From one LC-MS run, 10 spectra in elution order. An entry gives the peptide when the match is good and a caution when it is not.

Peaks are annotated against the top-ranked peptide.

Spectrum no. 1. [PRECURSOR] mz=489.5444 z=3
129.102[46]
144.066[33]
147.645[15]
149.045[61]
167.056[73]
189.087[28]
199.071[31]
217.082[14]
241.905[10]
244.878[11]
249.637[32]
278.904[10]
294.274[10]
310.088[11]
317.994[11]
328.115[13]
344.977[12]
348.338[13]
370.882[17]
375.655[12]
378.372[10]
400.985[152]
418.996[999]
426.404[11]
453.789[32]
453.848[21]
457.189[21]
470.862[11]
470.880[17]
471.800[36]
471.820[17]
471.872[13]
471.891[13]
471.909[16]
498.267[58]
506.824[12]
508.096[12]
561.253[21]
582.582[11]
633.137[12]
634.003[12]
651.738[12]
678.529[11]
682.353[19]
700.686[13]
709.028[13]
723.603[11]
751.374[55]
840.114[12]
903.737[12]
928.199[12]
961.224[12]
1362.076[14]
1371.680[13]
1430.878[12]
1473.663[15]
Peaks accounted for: 498.267 = y4 | 249.637 = y4++ | 682.353 = y6 +PS | 561.253 = y10++ | 217.082 = b2 +DT | 751.374 = y7-H3PO4 | 199.071 = b2-H2O | 328.115 = b3-H2O | 189.087 = a2
Best candidate: DTESGKS(+79.97)PSPPER 0.85
Modifications: phosphorylation on S7
Molecular formula: C56H92N17O27P
Precursor error: +1.9 ppm
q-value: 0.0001
Protein: Chromosome alignment-maintaining phosphoprotein 1 (Champ1, Q8K327)
Residues: 102-114
Residues whose order the peaks leave open: D1-T2, S4-S7, P8-S9, P10-R13

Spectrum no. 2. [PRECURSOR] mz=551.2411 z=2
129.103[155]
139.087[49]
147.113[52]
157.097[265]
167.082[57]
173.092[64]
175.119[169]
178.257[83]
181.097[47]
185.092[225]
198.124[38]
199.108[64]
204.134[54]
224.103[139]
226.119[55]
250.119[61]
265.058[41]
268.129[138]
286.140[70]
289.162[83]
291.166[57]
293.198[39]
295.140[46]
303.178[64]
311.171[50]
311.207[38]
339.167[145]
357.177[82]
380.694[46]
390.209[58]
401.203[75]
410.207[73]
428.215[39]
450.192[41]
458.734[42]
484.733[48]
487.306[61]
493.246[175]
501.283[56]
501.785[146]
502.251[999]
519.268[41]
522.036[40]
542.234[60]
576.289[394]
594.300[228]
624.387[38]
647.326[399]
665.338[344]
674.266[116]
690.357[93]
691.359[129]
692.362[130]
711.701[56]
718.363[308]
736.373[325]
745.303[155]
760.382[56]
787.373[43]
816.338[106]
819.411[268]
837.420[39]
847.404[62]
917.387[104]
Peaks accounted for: 175.119 = y1 +R | 303.178 = y2 +Q | 674.266 = y5 +GFS(+79.97) | 745.303 = y6 +A | 816.338 = y7 +A | 917.387 = y8 +T | 185.092 = b2 +SP | 286.140 = b3 +T | 357.177 = b4 +A | 428.215 = b5 +A | 519.268 = y4-H3PO4 | 576.289 = y5-H3PO4 | 647.326 = y6-H3PO4 | 718.363 = y7-H3PO4 | 819.411 = y8-H3PO4 | 450.192 = y8-H2O++ | 458.734 = y9-H3PO4++ | 167.082 = b2-H2O | 268.129 = b3-H2O | 339.167 = b4-H2O | 410.207 = b5-H2O | 157.097 = a2 | 502.251 = p-H3PO4++ | 542.234 = p-H2O++ | 173.092 = internal TA | 181.097 = internal PT-H2O | 199.108 = internal PT
Best candidate: SPTAAGFS(+79.97)QR 0.99
Modifications: phosphorylation on S8
Molecular formula: C43H69N14O18P
Precursor error: +2.2 ppm
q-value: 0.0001
Protein: C-Jun-amino-terminal kinase-interacting protein 3 (Mapk8ip3, Q9ESN9)
Residues: 603-612
Residues whose order the peaks leave open: S1-P2, G6-S8

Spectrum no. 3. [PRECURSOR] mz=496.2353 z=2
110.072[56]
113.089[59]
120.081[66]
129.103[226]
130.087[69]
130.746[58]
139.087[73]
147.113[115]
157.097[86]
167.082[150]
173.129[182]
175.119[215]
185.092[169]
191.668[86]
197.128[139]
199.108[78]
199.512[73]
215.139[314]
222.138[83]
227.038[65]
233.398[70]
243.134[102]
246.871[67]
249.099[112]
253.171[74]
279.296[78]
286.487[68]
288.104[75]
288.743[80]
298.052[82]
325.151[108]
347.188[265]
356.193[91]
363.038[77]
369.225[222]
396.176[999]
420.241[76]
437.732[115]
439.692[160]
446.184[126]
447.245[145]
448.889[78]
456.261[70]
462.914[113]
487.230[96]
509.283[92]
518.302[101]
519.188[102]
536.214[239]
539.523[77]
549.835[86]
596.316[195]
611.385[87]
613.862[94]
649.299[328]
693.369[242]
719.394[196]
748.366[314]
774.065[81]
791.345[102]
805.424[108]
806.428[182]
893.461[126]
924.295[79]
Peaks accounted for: 175.119 = y1 +R | 369.225 = y3 +PP | 791.345 = y7 | 396.176 = y7++ | 439.692 = y8++ +S | 509.283 = y5-H3PO4 | 596.316 = y6-H3PO4 | 693.369 = y7-H3PO4 | 347.188 = y7-H3PO4++ | 173.129 = a2 | 447.245 = p-H3PO4++ | 487.230 = p-H2O++
Best candidate: LSPSAS(+79.97)PPR 0.75; LSPS(+79.97)ASPPR 0.25
The peaks do not settle the modification site.
Protein: Serine/arginine repetitive matrix protein 1 (Srrm1, Q52KI8)
Residues: 386-394

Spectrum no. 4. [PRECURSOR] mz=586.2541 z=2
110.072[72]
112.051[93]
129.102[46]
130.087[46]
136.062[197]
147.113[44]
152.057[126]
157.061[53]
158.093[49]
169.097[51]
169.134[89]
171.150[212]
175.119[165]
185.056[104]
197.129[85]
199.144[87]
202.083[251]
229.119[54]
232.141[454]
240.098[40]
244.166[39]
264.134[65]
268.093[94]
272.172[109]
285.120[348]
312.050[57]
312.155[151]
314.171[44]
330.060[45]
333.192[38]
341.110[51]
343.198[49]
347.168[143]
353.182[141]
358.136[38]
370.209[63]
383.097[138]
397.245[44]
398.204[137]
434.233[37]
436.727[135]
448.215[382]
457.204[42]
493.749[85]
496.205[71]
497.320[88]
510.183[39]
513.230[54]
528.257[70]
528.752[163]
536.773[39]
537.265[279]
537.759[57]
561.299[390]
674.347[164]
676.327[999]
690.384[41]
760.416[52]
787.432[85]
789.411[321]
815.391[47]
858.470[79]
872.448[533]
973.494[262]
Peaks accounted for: 175.119 = y1 +R | 232.141 = y2 +G | 347.168 = y3 +D | 448.215 = y4 +T | 561.299 = y5 +I | 676.327 = y6 +D | 789.411 = y7 +L | 202.083 = b2 +SN | 383.097 = b3 +T(+79.97) | 158.093 = y1-NH3 | 872.448 = y8-H3PO4 | 436.727 = y8-H3PO4++ | 493.749 = y9-H3PO4++ | 185.056 = b2-NH3 | 285.120 = b3-H3PO4 | 398.204 = b4-H3PO4 | 513.230 = b5-H3PO4 | 537.265 = p-H3PO4++ | 229.119 = internal LD
Best candidate: SNT(+79.97)LDITDGR 0.99
Modifications: phosphorylation on T3
Molecular formula: C43H75N14O22P
Precursor error: +1.6 ppm
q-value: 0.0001
Protein: FRY like transcription coactivator (Fryl, F8VQ05)
Residues: 1958-1967
Residues whose order the peaks leave open: S1-N2

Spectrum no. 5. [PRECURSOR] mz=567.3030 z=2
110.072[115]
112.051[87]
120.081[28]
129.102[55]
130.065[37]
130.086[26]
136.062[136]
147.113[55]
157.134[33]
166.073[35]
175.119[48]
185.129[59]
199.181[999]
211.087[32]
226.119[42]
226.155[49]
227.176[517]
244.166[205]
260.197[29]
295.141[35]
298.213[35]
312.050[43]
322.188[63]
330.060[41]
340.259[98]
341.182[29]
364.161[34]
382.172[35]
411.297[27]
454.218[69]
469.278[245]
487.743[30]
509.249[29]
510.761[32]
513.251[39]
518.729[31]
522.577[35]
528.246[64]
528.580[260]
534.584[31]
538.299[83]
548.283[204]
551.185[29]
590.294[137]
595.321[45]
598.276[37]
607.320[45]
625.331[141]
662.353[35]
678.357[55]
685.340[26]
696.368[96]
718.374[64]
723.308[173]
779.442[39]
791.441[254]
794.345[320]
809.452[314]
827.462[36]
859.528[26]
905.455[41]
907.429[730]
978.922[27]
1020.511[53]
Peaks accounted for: 147.113 = y1 +K | 244.166 = y2 +P | 469.278 = y4 +PQ | 723.308 = y6 +SS(+79.97) | 794.345 = y7 +A | 907.429 = y8 +L | 454.218 = y8++ | 1020.511 = y9 +I | 510.761 = y9++ | 227.176 = b2 +LI | 340.259 = b3 +L | 411.297 = b4 +A | 129.102 = y1-H2O | 130.086 = y1-NH3 | 226.155 = y2-H2O | 538.299 = y5-H3PO4 | 625.331 = y6-H3PO4 | 696.368 = y7-H3PO4 | 809.452 = y8-H3PO4 | 199.181 = a2 | 157.134 = internal LA-CO | 185.129 = internal LA | 226.119 = internal PQ | 298.213 = internal ILA
Best candidate: LILASS(+79.97)PQPK 0.95
Modifications: phosphorylation on S6
Molecular formula: C48H85N12O17P
Precursor error: +1.9 ppm
Protein: Protein FAM193A (Fam193a, Q8CGI1)
Residues: 1146-1155
Residues whose order the peaks leave open: S5-S6, P7-Q8

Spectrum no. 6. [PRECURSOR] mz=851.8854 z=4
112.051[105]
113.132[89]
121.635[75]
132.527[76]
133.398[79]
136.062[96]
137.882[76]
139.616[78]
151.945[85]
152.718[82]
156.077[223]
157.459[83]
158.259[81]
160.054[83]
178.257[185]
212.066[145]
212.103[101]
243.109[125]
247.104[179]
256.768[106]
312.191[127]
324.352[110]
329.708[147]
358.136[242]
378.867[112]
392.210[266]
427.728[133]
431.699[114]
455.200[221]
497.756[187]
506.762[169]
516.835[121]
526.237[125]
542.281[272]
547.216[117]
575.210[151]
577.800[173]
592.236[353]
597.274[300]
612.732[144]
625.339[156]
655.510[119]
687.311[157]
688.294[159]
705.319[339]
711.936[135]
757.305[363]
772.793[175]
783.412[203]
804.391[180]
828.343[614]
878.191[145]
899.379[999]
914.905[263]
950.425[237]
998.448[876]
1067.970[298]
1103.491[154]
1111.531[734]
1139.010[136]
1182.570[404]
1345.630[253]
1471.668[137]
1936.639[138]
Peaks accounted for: 1471.668 = y12 | 914.905 = y17++ | 950.425 = y18++ +A | 783.412 = b9 | 392.210 = b9++ | 427.728 = b10++ +A | 506.762 = b12++ +SA | 542.281 = b13++ +A | 577.800 = b14++ +A | 497.756 = b12-H2O++ | 243.109 = internal AGGG
Best candidate: RPAASSAAAASAAASS(+79.97)PAGGGGEAQELLEHC(+57.02)GVC(+57.02)R 0.45; RPAASSAAAASAAAS(+79.97)SPAGGGGEAQELLEHC(+57.02)GVC(+57.02)R 0.10
The peaks do not settle the modification site.

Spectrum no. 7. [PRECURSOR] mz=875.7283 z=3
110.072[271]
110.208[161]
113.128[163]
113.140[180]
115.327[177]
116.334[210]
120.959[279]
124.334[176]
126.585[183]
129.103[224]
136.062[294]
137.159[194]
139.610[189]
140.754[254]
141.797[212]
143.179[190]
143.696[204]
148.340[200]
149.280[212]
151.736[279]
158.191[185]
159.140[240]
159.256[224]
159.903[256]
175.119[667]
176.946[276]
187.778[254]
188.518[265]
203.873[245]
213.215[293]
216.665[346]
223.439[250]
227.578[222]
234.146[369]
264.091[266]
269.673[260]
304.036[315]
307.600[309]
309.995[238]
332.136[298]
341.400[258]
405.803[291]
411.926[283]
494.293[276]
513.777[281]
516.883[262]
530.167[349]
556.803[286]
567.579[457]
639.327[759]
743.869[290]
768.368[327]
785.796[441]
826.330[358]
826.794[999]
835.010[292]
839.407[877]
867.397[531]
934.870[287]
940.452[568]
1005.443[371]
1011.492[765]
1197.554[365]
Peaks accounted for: 175.119 = y1 +R | 639.327 = y5 | 768.368 = y6 +E | 839.407 = y7 +A | 940.452 = y8 +T | 1011.492 = y9 +A | 1197.554 = y11 +DA | 867.397 = b9 | 743.869 = y14-H2O++ | 110.072 = imm H
Best candidate: ETAAAHQASSS(+79.97)PPIDAATAEPYGFR 0.50; ET(+79.97)AAAHQASSSPPIDAATAEPYGFR 0.25; ETAAAHQASS(+79.97)SPPIDAATAEPYGFR 0.10
The peaks do not settle the modification site.
Protein: Microtubule-associated protein 1B (Map1b, P14873)
Residues: 1805-1829

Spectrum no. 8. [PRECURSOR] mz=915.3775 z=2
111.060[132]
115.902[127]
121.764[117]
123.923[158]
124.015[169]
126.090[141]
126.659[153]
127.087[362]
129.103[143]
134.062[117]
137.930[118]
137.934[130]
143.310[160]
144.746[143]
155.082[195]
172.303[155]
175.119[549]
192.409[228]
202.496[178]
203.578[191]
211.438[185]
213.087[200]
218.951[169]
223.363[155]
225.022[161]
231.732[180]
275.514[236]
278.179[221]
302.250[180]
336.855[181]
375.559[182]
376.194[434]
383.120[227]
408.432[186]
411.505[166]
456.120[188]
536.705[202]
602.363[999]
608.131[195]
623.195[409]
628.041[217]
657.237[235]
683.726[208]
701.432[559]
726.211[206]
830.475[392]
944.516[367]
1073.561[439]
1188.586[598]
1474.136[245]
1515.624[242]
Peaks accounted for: 175.119 = y1 +R | 602.363 = y5 | 701.432 = y6 +V | 830.475 = y7 +E | 944.516 = y8 +N | 1073.561 = y9 +E | 1188.586 = y10 +D
Best candidate: EESS(+79.97)EDENEVSNILR 0.50; EES(+79.97)SEDENEVSNILR 0.50
The peaks do not settle the modification site.
Protein: OTU domain-containing protein 4 (Otud4, B2RRE7)
Residues: 1014-1028

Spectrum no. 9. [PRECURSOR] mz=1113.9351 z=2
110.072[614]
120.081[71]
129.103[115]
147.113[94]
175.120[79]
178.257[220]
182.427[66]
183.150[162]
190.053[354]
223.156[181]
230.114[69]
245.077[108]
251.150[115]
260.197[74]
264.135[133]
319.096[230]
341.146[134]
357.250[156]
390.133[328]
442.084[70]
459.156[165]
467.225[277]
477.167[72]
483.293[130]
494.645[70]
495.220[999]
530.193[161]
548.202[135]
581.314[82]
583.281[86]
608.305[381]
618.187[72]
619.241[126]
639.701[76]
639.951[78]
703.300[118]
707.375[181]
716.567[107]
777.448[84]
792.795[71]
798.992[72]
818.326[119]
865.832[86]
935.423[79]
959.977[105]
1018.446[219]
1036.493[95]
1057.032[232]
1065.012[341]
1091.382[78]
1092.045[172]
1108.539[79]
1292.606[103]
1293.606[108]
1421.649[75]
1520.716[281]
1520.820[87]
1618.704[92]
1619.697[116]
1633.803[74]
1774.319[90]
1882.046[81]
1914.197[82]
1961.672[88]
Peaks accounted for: 175.120 = y1 +R | 703.300 = y7 | 818.326 = y8 +D | 1018.446 = y10 +SL | 120.081 = imm F
Best candidate: T(+79.97)VSQQS(+79.97)FDGVSLDSGGPDDR 0.40; TVS(+79.97)QQS(+79.97)FDGVSLDSGGPDDR 0.10; T(+79.97)VS(+79.97)QQSFDGVSLDSGGPDDR 0.10
The peaks do not settle the modification site.

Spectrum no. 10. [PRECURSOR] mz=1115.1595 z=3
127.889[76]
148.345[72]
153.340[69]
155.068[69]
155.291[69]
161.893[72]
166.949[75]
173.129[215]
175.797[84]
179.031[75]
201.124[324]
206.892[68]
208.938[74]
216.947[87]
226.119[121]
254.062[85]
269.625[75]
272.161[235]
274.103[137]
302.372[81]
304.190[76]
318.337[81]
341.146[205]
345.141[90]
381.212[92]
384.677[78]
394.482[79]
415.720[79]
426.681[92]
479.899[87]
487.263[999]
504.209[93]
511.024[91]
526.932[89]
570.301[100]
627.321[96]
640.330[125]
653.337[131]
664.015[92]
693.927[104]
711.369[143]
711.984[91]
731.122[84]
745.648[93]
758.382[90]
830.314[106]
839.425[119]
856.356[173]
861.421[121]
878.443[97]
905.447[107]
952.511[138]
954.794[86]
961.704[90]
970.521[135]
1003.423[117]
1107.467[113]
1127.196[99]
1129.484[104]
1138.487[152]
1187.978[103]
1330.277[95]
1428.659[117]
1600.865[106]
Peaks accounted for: 487.263 = y5 | 856.356 = y8 +STT(+79.97) | 1003.423 = y9 +F | 1428.659 = y14 | 201.124 = b2 +TV | 272.161 = b3 +A | 970.521 = b10 | 570.301 = y6-H3PO4 | 758.382 = y8-H3PO4 | 905.447 = y9-H3PO4 | 1138.487 = y21-H3PO4++ | 640.330 = b7-H2O | 711.369 = b8-H2O | 839.425 = b9-H2O | 952.511 = b10-H2O | 173.129 = a2 | 226.119 = internal PQ | 274.103 = internal SDA | 341.146 = internal PQD | 345.141 = internal SDAA | 504.209 = internal PQDY
Best candidate: TVAISDAAQLPQDYC(+57.02)TT(+79.97)PGGTLFSTT(+79.97)PGGTR 0.55; TVAISDAAQLPQDYC(+57.02)T(+79.97)TPGGTLFSTT(+79.97)PGGTR 0.10; TVAISDAAQLPQDYC(+57.02)TT(+79.97)PGGTLFS(+79.97)TTPGGTR 0.05; TVAISDAAQLPQDY(+79.97)C(+57.02)TTPGGTLFSTT(+79.97)PGGTR 0.05
The peaks do not settle the modification site.

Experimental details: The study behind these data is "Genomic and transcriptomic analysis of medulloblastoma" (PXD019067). Sample origin: Mus musculus. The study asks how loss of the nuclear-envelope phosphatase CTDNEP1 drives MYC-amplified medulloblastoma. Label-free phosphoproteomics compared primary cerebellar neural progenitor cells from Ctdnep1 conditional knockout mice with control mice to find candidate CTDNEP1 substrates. Enzyme: trypsin. MS used: LTQ Orbitrap Elite.